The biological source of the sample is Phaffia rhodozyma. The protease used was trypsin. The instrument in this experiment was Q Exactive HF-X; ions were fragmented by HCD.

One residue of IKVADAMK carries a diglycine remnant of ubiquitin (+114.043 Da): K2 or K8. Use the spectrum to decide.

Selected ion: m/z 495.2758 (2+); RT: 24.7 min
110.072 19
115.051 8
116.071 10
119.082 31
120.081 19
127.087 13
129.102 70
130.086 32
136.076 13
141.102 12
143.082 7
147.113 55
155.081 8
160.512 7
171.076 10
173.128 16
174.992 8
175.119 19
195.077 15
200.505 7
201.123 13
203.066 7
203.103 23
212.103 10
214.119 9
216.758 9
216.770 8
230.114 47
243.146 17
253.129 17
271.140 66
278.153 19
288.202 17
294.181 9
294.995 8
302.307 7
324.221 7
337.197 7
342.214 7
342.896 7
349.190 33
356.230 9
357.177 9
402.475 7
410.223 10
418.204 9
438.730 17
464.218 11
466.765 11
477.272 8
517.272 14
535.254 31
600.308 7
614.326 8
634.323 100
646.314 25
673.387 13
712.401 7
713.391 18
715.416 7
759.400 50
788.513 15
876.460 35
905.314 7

The signal assigned to y1 at 147.113, y3 at 349.190 and y6 at 634.323 is compatible with K2 and not with K8. The modification resides on K2; written in full, IK[+114.0429]VADAMK.

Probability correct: 0.99
Peak labels: 634.323: y6 | 129.102: y1-H2O | 147.113: y1 | 876.460: y7 | 349.190: y3 | 130.086: y1-NH3 | 535.254: y5 | 278.153: y2 | 438.730: y7++ | 464.218: y4 | 357.177: int(VADA) | 356.230: b2 | 712.401: b6